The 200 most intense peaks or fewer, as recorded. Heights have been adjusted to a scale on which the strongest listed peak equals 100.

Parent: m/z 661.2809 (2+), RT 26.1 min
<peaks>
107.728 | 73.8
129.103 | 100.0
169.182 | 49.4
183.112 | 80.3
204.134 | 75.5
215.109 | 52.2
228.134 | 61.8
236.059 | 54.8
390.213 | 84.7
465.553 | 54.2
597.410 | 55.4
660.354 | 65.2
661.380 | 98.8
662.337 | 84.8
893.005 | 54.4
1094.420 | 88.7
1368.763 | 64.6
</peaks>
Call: LNDEDSEEWGK, very likely
Modifications: none; Error: +0.2 ppm; Source protein: PNPLA domain-containing protein (ASPBRDRAFT_675270, A0A1L9UKX2); Observed mass: 1320.547 Da; Stretches of unproven order: L1-N2, D3-E8, G10-K11
Annotated peaks:
mz,ion
204.134,y2
390.213,y3
1094.420,y9
228.134,b2
129.103,y1-H2O

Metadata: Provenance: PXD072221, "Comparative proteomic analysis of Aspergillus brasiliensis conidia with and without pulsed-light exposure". Organism of origin: Aspergillus brasiliensis CBS 101740. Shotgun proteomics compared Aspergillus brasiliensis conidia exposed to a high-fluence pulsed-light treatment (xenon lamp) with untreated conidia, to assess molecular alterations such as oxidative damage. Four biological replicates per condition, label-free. Sample conditions: strain: CBS 101740; material: conidia; treatment: untreated control; dose: 0 J/cm2. Proteolysis: trypsin. The instrument used was Q Exactive HF.